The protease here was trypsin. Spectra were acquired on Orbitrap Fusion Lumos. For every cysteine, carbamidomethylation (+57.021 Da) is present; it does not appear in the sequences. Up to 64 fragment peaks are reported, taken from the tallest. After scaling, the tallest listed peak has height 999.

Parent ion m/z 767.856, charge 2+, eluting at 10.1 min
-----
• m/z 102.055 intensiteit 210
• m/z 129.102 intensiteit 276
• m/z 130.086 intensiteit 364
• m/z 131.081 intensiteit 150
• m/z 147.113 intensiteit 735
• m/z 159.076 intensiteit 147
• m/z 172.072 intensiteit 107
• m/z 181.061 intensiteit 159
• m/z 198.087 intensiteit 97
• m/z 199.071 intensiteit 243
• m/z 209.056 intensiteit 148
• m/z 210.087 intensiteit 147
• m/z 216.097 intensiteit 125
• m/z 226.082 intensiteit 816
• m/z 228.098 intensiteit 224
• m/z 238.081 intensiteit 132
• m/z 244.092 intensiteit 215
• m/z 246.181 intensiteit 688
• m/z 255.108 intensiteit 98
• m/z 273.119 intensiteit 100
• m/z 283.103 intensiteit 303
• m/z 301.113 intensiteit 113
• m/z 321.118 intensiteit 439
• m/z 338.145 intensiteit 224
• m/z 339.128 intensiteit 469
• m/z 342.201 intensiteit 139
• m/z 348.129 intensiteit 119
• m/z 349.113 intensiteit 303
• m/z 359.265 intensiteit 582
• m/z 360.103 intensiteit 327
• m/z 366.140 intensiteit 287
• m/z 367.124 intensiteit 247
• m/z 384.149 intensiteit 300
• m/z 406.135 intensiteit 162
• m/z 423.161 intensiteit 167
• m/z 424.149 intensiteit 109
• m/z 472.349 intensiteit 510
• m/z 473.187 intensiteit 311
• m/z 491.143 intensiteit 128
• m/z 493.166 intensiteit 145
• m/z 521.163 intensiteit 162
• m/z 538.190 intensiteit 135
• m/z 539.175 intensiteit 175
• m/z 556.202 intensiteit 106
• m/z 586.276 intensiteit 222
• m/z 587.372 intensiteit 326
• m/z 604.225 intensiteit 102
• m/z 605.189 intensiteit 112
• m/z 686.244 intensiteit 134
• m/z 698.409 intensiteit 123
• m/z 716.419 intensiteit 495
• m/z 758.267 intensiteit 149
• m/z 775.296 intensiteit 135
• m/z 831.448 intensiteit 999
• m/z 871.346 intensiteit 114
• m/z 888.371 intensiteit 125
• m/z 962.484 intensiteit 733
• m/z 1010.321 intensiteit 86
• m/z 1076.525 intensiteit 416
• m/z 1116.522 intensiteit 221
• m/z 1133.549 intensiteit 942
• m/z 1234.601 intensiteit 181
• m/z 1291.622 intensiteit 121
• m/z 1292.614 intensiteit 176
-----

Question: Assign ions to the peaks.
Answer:
- 102.055: a1
- 129.102: y1-H2O
- 130.086: y1-NH3
- 131.081: internal GT-CO
- 147.113: y1
- 159.076: internal GT
- 172.072: internal NG
- 216.097: a2
- 226.082: b2-H2O
- 244.092: b2
- 246.181: y2
- 273.119: a3
- 283.103: b3-H2O
- 301.113: b3
- 342.201: internal DLL
- 359.265: y3
- 360.103: internal DED
- 384.149: b4-H2O
- 472.349: y4
- 473.187: internal DEDL
- 491.143: internal MDED
- 556.202: b6-NH3
- 587.372: y5
- 698.409: y6-H2O
- 716.419: y6
- 831.448: y7
- 962.484: y8
- 1076.525: y9
- 1116.522: y10-NH3
- 1133.549: y10
- 1234.601: y11
- 1291.622: y12
- 1292.614: y12 13C

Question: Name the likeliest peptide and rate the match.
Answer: ENGTGNMDEDLLVK [99%]

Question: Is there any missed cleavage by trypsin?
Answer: None present.

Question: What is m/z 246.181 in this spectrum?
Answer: m/z 246.181 represents y2, namely the last 2 residues (VK), charge 1+.

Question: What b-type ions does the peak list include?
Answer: b2 and b3.

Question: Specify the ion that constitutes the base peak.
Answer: The signal at m/z 831.448 is annotated y7: the last 7 residues (DEDLLVK), charge 1+.